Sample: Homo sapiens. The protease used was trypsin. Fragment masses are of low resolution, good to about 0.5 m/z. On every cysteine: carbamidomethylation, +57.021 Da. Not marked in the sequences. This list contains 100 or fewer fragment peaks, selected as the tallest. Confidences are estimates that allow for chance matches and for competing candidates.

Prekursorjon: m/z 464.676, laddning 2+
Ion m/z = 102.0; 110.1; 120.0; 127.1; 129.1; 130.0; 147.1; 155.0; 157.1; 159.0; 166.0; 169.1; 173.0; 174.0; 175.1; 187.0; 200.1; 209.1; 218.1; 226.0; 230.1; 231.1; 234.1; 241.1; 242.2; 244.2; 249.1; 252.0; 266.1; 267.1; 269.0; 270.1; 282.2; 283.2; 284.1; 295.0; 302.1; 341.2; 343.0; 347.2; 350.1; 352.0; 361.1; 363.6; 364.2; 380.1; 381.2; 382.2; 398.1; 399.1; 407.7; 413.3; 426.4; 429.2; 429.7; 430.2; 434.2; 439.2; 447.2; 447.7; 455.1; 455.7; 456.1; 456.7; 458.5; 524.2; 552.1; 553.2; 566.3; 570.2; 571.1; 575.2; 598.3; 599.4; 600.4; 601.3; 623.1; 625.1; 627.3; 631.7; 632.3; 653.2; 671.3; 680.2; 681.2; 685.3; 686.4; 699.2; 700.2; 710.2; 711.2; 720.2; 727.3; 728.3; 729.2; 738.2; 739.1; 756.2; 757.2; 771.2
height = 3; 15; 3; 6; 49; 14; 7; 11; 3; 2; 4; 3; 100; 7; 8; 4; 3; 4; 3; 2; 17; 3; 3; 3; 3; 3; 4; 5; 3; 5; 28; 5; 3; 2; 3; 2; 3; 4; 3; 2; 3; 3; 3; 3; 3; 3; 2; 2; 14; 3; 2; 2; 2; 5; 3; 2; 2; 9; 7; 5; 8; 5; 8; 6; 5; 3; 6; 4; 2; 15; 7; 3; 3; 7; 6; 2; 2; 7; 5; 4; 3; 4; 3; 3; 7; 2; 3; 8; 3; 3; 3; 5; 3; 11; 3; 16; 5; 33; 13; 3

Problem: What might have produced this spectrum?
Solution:
- MHEGDEGPG (confidence 99%)

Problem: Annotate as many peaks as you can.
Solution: 173.0 (y2) | 230.1 (y3) | 269.0 (b2) | 398.1 (b3) | 455.1 (b4) | 570.2 (b5) | 699.2 (b6) | 756.2 (b7) | 155.0 (y2-18) | 380.1 (b3-18) | 738.2 (b7-18) | 241.1 (a2) | 728.3 (a7) | 110.1 (immonium H) | 571.1 (b5 isotope) | 700.2 (b6 isotope) | 739.1 (b7-18 isotope) | 757.2 (b7 isotope)

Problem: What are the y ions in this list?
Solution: y2 and y3.

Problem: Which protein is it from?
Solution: Protein S100-A9 (S100A9, P06702), residues 94 to 102.